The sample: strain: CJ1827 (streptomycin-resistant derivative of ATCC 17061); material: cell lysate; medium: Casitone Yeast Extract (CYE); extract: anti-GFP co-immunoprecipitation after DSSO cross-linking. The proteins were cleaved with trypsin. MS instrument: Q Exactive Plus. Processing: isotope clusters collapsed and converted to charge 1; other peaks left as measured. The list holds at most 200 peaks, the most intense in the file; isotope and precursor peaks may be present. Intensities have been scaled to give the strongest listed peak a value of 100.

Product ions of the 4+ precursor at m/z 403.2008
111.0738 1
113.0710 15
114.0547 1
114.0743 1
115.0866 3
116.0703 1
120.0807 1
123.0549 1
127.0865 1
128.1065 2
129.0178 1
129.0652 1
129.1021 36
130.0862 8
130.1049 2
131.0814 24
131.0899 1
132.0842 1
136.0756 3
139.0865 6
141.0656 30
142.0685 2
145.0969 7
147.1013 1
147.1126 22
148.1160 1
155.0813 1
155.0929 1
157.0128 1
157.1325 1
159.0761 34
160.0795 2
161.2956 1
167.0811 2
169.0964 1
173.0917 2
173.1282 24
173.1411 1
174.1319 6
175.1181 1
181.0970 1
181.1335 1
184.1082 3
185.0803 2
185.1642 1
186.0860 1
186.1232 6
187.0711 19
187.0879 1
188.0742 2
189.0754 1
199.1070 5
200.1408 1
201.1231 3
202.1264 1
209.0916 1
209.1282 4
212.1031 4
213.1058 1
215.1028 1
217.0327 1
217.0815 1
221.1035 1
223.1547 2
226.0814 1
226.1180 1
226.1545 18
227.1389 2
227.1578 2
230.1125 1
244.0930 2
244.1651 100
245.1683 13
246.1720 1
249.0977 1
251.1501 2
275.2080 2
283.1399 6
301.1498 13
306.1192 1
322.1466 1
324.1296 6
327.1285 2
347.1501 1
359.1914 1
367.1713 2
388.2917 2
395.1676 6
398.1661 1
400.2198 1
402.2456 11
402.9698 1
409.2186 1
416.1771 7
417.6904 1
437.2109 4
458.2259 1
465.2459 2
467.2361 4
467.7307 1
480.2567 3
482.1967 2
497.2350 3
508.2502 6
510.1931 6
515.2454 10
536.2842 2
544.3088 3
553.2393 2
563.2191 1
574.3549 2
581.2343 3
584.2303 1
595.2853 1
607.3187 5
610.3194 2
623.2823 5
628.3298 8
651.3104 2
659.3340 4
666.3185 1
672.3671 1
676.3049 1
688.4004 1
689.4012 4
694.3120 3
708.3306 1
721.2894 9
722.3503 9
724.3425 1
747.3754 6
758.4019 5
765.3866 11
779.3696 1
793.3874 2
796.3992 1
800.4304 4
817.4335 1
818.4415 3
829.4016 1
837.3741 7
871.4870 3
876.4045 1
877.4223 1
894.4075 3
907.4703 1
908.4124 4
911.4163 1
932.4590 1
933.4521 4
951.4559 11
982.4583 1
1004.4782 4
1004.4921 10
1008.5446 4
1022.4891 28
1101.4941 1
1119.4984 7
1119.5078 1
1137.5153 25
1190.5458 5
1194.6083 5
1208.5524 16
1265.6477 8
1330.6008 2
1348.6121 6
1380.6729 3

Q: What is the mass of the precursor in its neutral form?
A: Mass (neutral) 1608.774 Da, computed as (m/z − 1.00728) × 4.

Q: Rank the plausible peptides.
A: GTADAGEHIVDGKDPK
Probability: 99%

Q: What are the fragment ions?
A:
ion	m/z
internal AG	129.0652
y1-H2O	129.1021
y1-NH3	130.0862
y1-H2O isotope	130.1049
a2	131.0814
y1-NH3 isotope	131.0899
a2 isotope	132.0842
b2-H2O	141.0656
b2-H2O isotope	142.0685
internal TA-CO	145.0969
y1	147.1126
y1 isotope	148.1160
internal TA-H2O	155.0813
b2	159.0761
b2 isotope	160.0795
internal TA	173.0917
internal GK	186.1232
internal AD	187.0711
internal AD isotope	188.0742
internal AD 2nd isotope	189.0754
b3-H2O	212.1031
b3-H2O isotope	213.1058
internal VD	215.1028
internal HI-CO	223.1547
y2-H2O	226.1545
y2-NH3	227.1389
y2-H2O isotope	227.1578
b3	230.1125
internal DAG	244.0930
y2	244.1651
y2 isotope	245.1683
y2 2nd isotope	246.1720
internal HI	251.1501
internal DGK	301.1498
internal GEH-H2O	306.1192
internal GEH	324.1296
b4-H2O	327.1285
y3	359.1914
internal AGEH	395.1676
b5-H2O	398.1661
internal VDGK	400.2198
b5	416.1771
b9-H2O^2+	417.6904
internal GEHI	437.2109
internal HIVD	465.2459
y5	544.3088
b7-H2O	584.2303
y6	659.3340
b8-H2O	721.2894
y7	758.4019
y8	871.4870
b10	951.4559
y9	1008.5446
y11	1194.6083
y12	1265.6477
b14-H2O	1348.6121
y13	1380.6729

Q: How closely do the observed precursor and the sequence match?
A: The calculated m/z equals 403.2009; accordingly, the error equals -0.2 ppm.

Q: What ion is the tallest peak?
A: Ion: y2. m/z: 244.1651. Corresponds to the last 2 residues (PK), charge 1+.

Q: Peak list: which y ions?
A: y1, y2, y3, y5, y6, y7, y8, y9, y11, y12 and y13.

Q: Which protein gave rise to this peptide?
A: Uncharacterized conserved protein YbbC, DUF1343 family (SAMN05444388_102378, A0A1M5J472), residues 99 to 114.